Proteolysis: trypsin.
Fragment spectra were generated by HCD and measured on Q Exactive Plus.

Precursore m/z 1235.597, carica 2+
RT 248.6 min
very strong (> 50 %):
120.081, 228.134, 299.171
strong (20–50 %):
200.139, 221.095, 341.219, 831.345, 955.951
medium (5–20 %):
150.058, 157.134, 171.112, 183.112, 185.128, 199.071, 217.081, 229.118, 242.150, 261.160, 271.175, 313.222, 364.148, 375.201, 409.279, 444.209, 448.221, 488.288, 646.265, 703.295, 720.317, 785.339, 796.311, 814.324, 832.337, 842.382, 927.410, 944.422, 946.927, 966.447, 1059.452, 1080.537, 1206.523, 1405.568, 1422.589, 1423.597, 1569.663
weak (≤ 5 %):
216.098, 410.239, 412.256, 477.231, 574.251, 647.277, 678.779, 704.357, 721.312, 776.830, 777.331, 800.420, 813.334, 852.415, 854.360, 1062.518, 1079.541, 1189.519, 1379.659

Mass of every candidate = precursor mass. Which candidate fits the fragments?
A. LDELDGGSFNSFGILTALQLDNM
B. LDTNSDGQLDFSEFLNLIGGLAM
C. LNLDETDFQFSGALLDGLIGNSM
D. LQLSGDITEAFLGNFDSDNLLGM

B, sequence LDTNSDGQLDFSEFLNLIGGLAM.

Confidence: 99%
Explained peaks:
immonium F 120.081
y1 150.058
y2 221.095
int(IGG) 228.134
b2 229.118
int(GLA) 242.150
int(GQL) 299.171
int(LNL) 341.219
int(FSE) 364.148
int(FLN) 375.201
b4 444.209
y5 448.221
int(SEFL) 477.231
int(FLNL) 488.288
b6 646.265
b7 703.295
b8-H2O 813.334
b8-NH3 814.324
b8 831.345
b9-NH3 927.410
b9 944.422
b10 1059.452
b11-NH3 1189.519
b11 1206.523
b13-NH3 1405.568
b13 1422.589
b14 1569.663